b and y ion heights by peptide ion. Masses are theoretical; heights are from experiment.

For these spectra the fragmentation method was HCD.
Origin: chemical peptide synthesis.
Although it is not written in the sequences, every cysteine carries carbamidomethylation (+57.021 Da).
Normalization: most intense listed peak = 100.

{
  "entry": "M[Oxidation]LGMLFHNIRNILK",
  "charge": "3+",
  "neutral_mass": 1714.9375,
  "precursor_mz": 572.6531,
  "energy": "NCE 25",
  "data": [[147.113, 6, "y1"], [260.197, 2, "y2"], [261.127, 12, "b2"], [318.148, 3, "b3"], [449.189, 2, "b4"], [504.309, 4, "y8(2+)"], [577.843, 11, "y9(2+)"], [634.385, 14, "y10(2+)"], [699.906, 14, "y11(2+)"], [728.416, 100, "y12(2+)"], [784.958, 12, "y13(2+)"], [870.552, 1, "y7"], [1007.611, 1, "y8"]]
}

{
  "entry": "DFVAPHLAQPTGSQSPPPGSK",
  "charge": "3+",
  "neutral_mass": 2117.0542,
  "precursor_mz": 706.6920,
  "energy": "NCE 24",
  "data": [[147.113, 4, "y1"], [263.103, 64, "b2"], [291.166, 2, "y3"], [291.666, 10, "y6(2+)"], [335.182, 5, "y7(2+)"], [362.171, 42, "b3"], [388.219, 12, "y4"], [390.706, 2, "b7(2+)"], [399.211, 3, "y8(2+)"], [433.208, 17, "b4"], [485.272, 22, "y5"], [490.253, 9, "b9(2+)"], [530.261, 2, "b5"], [538.780, 4, "b10(2+)"], [570.288, 74, "y12(2+)"], [582.325, 100, "y6"], [589.304, 10, "b11(2+)"], [617.814, 7, "b12(2+)"], [661.330, 8, "b13(2+)"], [667.320, 3, "b6"], [669.357, 70, "y7"], [669.836, 3, "y14(2+)"], [725.360, 7, "b14(2+)"], [768.876, 20, "b15(2+)"], [780.404, 7, "b7"], [794.908, 9, "y16(2+)"], [797.415, 14, "y8"], [817.402, 4, "b16(2+)"], [843.434, 26, "y17(2+)"], [851.441, 16, "b8"], [878.952, 29, "y18(2+)"], [884.447, 14, "y9"], [928.487, 33, "y19(2+)"], [941.469, 34, "y10"], [979.500, 72, "b9"], [1042.516, 11, "y11"], [1139.569, 18, "y12"], [1177.600, 7, "b11"], [1234.621, 4, "b12"], [1321.654, 3, "b13"], [1338.665, 2, "y14"]]
}

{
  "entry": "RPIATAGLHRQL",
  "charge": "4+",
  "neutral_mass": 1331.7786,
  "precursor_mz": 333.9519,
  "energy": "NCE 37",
  "data": [[132.102, 10, "y1"], [254.161, 100, "b2"], [333.706, 6, "y5(2+)"], [362.217, 9, "y6(2+)"], [367.245, 46, "b3"], [397.735, 12, "y7(2+)"], [416.262, 21, "y3"], [438.282, 6, "b4"], [553.320, 64, "y4"], [666.405, 11, "y5"], [667.389, 7, "b7"], [723.426, 27, "y6"], [794.463, 13, "y7"]]
}

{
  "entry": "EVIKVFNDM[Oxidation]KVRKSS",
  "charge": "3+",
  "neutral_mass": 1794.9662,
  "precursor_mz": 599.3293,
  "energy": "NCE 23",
  "data": [[193.082, 5, "y2"], [229.118, 37, "b2"], [321.177, 3, "y3"], [342.202, 11, "b3"], [352.724, 4, "y6(2+)"], [426.242, 100, "y7(2+)"], [470.297, 4, "b4"], [477.278, 3, "y4"], [483.755, 4, "y8(2+)"], [540.777, 5, "y9(2+)"], [569.366, 7, "b5"], [576.346, 10, "y5"], [614.311, 36, "y10(2+)"], [660.355, 6, "b11(2+)"], [663.845, 60, "y11(2+)"], [704.441, 3, "y6"], [727.893, 59, "y12(2+)"], [738.406, 4, "b12(2+)"], [784.435, 64, "y13(2+)"], [802.453, 3, "b13(2+)"], [945.504, 21, "b8"]]
}

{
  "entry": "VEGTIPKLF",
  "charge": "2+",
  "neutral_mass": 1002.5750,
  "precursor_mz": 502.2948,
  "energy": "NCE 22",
  "data": [[166.086, 13, "y1"], [229.118, 100, "b2"], [252.663, 1, "y4(2+)"], [279.170, 4, "y2"], [286.140, 8, "b3"], [309.205, 1, "y5(2+)"], [359.729, 1, "y6(2+)"], [363.213, 1, "b7(2+)"], [387.187, 10, "b4"], [388.239, 1, "y7(2+)"], [407.265, 2, "y3"], [419.755, 4, "b8(2+)"], [452.761, 8, "y8(2+)"], [500.271, 11, "b5"], [504.318, 64, "y4"], [597.324, 1, "b6"], [617.402, 13, "y5"], [718.450, 5, "y6"], [725.419, 2, "b7"], [775.471, 85, "y7"], [838.503, 7, "b8"], [904.514, 11, "y8"]]
}

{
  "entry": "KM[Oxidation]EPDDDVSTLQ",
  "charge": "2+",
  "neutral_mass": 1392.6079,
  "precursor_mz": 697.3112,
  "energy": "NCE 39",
  "data": [[147.076, 100, "y1"], [260.160, 31, "y2"], [276.138, 4, "b2"], [361.208, 1, "y3"], [366.647, 2, "b6(2+)"], [405.180, 10, "b3"], [424.161, 5, "b7(2+)"], [448.240, 1, "y4"], [502.233, 1, "b4"], [517.211, 1, "b9(2+)"], [617.260, 5, "b5"], [732.287, 6, "b6"], [847.314, 40, "b7"], [946.382, 6, "b8"], [1033.414, 2, "b9"], [1134.462, 2, "b10"]]
}

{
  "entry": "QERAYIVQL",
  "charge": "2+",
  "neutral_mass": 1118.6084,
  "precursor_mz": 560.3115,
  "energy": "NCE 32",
  "data": [[132.102, 13, "y1"], [260.160, 13, "y2"], [324.659, 7, "b5(2+)"], [359.229, 2, "y3"], [381.201, 7, "b6(2+)"], [414.210, 2, "b3"], [430.735, 3, "b7(2+)"], [485.247, 4, "b4"], [494.764, 1, "b8(2+)"], [648.310, 41, "b5"], [761.394, 100, "b6"], [860.462, 80, "b7"], [862.515, 1, "y7"], [988.521, 11, "b8"]]
}

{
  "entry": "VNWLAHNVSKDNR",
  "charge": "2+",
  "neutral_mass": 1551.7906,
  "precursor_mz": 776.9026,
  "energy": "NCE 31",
  "data": [[175.119, 6, "y1"], [214.119, 27, "b2"], [289.162, 100, "y2"], [400.198, 49, "b3"], [404.189, 10, "y3"], [485.247, 26, "y8(2+)"], [513.282, 10, "b4"], [520.765, 21, "y9(2+)"], [532.284, 5, "y4"], [577.307, 17, "y10(2+)"], [584.319, 8, "b5"], [619.316, 25, "y5"], [670.347, 43, "y11(2+)"], [718.384, 17, "y6"], [721.378, 13, "b6"], [727.368, 23, "y12(2+)"], [832.427, 51, "y7"], [835.421, 12, "b7"], [934.489, 15, "b8"], [969.486, 76, "y8"], [1021.521, 2, "b9"], [1040.523, 87, "y9"], [1149.616, 2, "b10"], [1153.607, 19, "y10"], [1264.643, 27, "b11"], [1339.687, 3, "y11"]]
}

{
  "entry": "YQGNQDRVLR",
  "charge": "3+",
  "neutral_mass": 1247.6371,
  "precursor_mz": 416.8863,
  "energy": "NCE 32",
  "data": [[175.119, 23, "y1"], [272.190, 24, "y4(2+)"], [288.203, 7, "y2"], [292.129, 4, "b2"], [329.703, 2, "y5(2+)"], [349.151, 1, "b3"], [387.271, 6, "y3"], [393.733, 2, "y6(2+)"], [450.754, 4, "y7(2+)"], [479.265, 100, "y8(2+)"], [543.294, 35, "y9(2+)"], [543.373, 2, "y4"], [591.252, 1, "b5"], [658.399, 1, "y5"]]
}

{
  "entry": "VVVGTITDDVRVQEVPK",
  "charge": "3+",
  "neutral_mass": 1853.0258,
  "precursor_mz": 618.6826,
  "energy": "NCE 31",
  "data": [[147.113, 31, "y1"], [199.144, 67, "b2"], [244.166, 100, "y2"], [298.213, 4, "b3"], [343.234, 13, "y3"], [355.234, 4, "b4"], [428.256, 5, "y7(2+)"], [472.277, 3, "y4"], [477.790, 16, "y8(2+)"], [535.304, 5, "y9(2+)"], [578.322, 3, "b11(2+)"], [592.817, 5, "y10(2+)"], [600.335, 6, "y5"], [643.341, 16, "y11(2+)"], [699.883, 11, "y12(2+)"], [750.407, 15, "y13(2+)"], [778.918, 64, "y14(2+)"], [828.452, 79, "y15(2+)"], [854.467, 3, "b16(2+)"], [855.505, 3, "y7"], [877.986, 6, "y16(2+)"], [954.573, 5, "y8"], [1184.627, 4, "y10"], [1285.675, 7, "y11"]]
}

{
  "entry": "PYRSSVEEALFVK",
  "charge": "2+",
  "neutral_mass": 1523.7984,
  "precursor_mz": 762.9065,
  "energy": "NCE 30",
  "data": [[147.113, 34, "y1"], [246.181, 36, "y2"], [261.123, 5, "b2"], [393.250, 24, "y3"], [410.203, 5, "b7(2+)"], [417.224, 4, "b3"], [474.725, 25, "b8(2+)"], [506.334, 9, "y4"], [510.243, 100, "b9(2+)"], [566.785, 43, "b10(2+)"], [640.320, 18, "b11(2+)"], [689.854, 4, "b12(2+)"], [690.357, 4, "b6"], [706.413, 4, "y6"], [819.400, 8, "b7"], [948.442, 17, "b8"], [1019.479, 46, "b9"], [1021.556, 4, "y9"], [1108.589, 4, "y10"], [1132.563, 66, "b10"], [1279.632, 45, "b11"], [1378.700, 22, "b12"]]
}

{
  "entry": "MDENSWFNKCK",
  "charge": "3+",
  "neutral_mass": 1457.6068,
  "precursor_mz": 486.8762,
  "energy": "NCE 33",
  "data": [[147.113, 26, "y1"], [247.075, 31, "b2"], [275.144, 3, "y4(2+)"], [307.143, 73, "y2"], [348.679, 12, "y5(2+)"], [376.117, 4, "b3"], [435.238, 30, "y3"], [441.718, 12, "y6(2+)"], [485.234, 25, "y7(2+)"], [490.160, 1, "b4"], [542.256, 40, "y8(2+)"], [549.281, 55, "y4"], [577.192, 5, "b5"], [606.777, 30, "y9(2+)"], [664.290, 100, "y10(2+)"], [696.350, 76, "y5"], [763.272, 1, "b6"], [882.429, 29, "y6"], [969.461, 24, "y7"], [1083.504, 11, "y8"]]
}

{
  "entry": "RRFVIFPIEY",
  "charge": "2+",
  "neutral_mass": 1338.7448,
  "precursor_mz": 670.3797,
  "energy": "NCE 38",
  "data": [[182.081, 15, "y1"], [311.124, 4, "y2"], [313.210, 4, "b2"], [336.719, 12, "b5(2+)"], [410.253, 40, "b6(2+)"], [424.208, 1, "y3"], [458.779, 100, "b7(2+)"], [460.278, 2, "b3"], [515.321, 27, "b8(2+)"], [521.261, 9, "y4"], [559.346, 7, "b4"], [579.843, 33, "b9(2+)"], [668.329, 3, "y5"], [672.430, 12, "b5"], [819.499, 24, "b6"], [916.552, 3, "b7"], [1029.636, 5, "b8"], [1158.678, 2, "b9"], [1183.651, 2, "y9"]]
}

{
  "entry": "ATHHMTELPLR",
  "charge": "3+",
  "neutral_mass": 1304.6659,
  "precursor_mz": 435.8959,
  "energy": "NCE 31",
  "data": [[173.092, 4, "b2"], [175.119, 21, "y1"], [193.132, 18, "y3(2+)"], [224.109, 1, "b4(2+)"], [249.674, 1, "y4(2+)"], [288.203, 8, "y2"], [289.629, 2, "b5(2+)"], [310.151, 6, "b3"], [340.153, 9, "b6(2+)"], [385.256, 100, "y3"], [404.674, 13, "b7(2+)"], [447.210, 16, "b4"], [461.216, 3, "b8(2+)"], [498.340, 27, "y4"], [498.768, 11, "y8(2+)"], [567.298, 10, "y9(2+)"], [578.250, 7, "b5"], [617.822, 3, "y10(2+)"], [627.382, 20, "y5"], [679.298, 4, "b6"], [728.430, 15, "y6"], [808.341, 16, "b7"], [859.471, 12, "y7"], [921.425, 1, "b8"], [996.530, 5, "y8"]]
}